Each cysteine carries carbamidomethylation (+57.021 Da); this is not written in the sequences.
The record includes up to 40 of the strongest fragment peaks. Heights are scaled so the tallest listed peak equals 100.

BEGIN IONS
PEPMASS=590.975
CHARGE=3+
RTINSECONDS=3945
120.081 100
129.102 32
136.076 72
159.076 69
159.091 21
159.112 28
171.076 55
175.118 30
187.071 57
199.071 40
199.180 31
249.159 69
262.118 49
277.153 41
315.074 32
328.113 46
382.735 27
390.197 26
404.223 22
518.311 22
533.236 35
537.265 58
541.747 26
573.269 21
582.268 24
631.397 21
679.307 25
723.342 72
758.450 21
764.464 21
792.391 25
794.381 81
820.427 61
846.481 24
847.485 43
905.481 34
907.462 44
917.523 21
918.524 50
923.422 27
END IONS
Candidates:
* VSNLLAEHSPLGSGAYR 0.60
Peak labels:
Y immonium	136.076
a2	159.112
y1	175.118
y8	820.427
y9	907.462

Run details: Organism of origin: Homo sapiens. Experimental condition: strain: hTERT ipn02.3 2lambda Schwann cell line; material: cultured Schwann cells; genotype: NF2 knockout; clone: NF2 knockout clone 3; medium: DMEM with 10% fetal bovine serum; extract: multiplexed kinase inhibitor bead (MIB) enrichment. Proteolytic enzyme: trypsin. Run on Q Exactive HF, fragmented with HCD.